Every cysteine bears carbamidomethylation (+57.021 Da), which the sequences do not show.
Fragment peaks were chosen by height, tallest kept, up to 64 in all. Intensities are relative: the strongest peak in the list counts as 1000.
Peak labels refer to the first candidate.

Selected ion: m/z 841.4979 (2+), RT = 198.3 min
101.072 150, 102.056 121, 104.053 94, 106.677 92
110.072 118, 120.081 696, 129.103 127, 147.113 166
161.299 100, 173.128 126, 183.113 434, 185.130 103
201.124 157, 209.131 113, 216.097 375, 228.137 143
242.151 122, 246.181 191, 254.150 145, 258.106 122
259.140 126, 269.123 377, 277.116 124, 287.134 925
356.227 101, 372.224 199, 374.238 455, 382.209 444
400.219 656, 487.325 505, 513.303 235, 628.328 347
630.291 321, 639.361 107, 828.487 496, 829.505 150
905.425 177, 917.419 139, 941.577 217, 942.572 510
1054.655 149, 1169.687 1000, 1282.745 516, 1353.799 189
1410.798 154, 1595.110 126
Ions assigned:
| m/z | ion |
|---|---|
| 1169.69 | y10 |
| 287.13 | internal SAGA |
| 400.22 | b5 |
| 487.33 | y4 |
| 828.49 | y7 |
| 374.24 | y3 |
| 382.21 | b5-18 |
| 183.11 | b2-18 |
| 216.10 | internal SAG |
| 628.33 | b7 |
| 513.30 | b6 |
| 941.58 | y8 |
| 372.22 | a5 |
| 246.18 | y2 |
| 1353.80 | y12 |
| 147.11 | y1 |
| 201.12 | b2 |
| 101.07 | immonium Q |
| 1054.66 | y9 |
| 254.15 | b3-18 |
| 129.10 | y1-18 |
| 173.13 | a2 |
| 242.15 | internal LQ |
| 185.13 | internal AI |
| 356.23 | y3-18 |
Potential peptides: {"ISAGAIDLINNLLQVK": "99%"}
Monoisotopic mass: 1680.9774 Da
Share of listed intensity explained: 64%
Protein's organism: Homo sapiens
Precursor neutral mass: 1680.981 Da

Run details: Derived from Homo sapiens. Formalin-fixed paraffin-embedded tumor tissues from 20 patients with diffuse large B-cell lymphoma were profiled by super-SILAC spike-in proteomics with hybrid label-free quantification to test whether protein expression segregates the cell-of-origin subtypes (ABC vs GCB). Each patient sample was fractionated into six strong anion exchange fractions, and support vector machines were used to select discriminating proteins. The sample: material: formalin-fixed paraffin-embedded tumor tissue; clinical group: diffuse large B-cell lymphoma; mixed: patient tumor and super-SILAC cell line standard; extract: tryptic peptides, strong anion exchange fractionation. Dissociation method: HCD.